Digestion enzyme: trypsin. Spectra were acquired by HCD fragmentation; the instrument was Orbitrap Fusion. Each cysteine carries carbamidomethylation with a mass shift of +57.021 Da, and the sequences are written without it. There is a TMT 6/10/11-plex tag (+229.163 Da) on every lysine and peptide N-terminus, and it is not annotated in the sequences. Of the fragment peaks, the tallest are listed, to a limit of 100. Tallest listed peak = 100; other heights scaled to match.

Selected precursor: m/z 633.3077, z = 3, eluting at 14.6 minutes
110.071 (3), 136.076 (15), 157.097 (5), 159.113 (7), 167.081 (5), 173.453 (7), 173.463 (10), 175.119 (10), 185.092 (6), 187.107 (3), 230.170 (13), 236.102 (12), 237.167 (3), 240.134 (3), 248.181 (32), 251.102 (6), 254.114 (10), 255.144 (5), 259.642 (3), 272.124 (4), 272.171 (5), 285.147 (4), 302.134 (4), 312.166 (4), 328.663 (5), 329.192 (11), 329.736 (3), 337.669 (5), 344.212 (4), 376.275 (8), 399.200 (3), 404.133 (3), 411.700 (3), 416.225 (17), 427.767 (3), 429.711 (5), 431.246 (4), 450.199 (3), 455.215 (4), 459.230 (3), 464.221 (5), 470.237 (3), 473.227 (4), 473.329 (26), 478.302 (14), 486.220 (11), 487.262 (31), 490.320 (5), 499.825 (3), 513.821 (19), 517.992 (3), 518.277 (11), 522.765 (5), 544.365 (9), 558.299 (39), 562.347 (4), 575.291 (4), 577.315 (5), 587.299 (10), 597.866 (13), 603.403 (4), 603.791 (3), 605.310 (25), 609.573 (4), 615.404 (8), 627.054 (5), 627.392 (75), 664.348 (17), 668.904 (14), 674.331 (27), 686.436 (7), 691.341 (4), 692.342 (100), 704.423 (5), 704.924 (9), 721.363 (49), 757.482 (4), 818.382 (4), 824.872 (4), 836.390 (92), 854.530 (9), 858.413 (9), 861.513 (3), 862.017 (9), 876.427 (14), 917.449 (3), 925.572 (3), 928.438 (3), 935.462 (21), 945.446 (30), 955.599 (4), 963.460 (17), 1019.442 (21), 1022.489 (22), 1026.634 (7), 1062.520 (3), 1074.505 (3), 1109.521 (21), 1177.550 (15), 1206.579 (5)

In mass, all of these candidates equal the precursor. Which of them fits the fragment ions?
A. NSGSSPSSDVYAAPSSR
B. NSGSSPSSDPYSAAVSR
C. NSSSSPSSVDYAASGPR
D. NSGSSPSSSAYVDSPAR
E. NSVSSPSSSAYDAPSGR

Option C. b and y ion matches: 4 for A, 4 for B, 22 for C, 4 for D and 7 for E.

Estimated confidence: 99%
Ion assignments: imm. Y = 136.08 | internal-SP-28 = 157.10 | internal-SV-28 = 159.11 | internal-SP-18 = 167.08 | y1 = 175.12 | internal-SP = 185.09 | internal-SV = 187.11 | intact tag = 230.17 | internal-SSP-18 = 254.11 | y2-17 = 255.14 | internal-SSP = 272.12 | y2 = 272.17 | internal-SVD = 302.13 | y3-17 = 312.17 | y3 = 329.19 | b1 = 344.21 | y4-17 = 399.20 | y4 = 416.23 | b2 = 431.25 | y9-18^2+ = 459.23 | y5-17 = 470.24 | internal-PSSVD = 486.22 | y5 = 487.26 | b3 = 518.28 | y6 = 558.30 | a4 = 577.32 | b4-18 = 587.30 | y12^2+ = 603.79 | b4 = 605.31 | a5 = 664.35 | b5-18 = 674.33 | b5 = 692.34 | y7 = 721.36 | y8-18 = 818.38 | y8 = 836.39 | b7-18 = 858.41 | b7 = 876.43 | y9-18 = 917.45 | y9 = 935.46 | b8-18 = 945.45 | b8 = 963.46 | y10 = 1022.49 | b9 = 1062.52 | y11 = 1109.52 | b10 = 1177.55 | y12 = 1206.58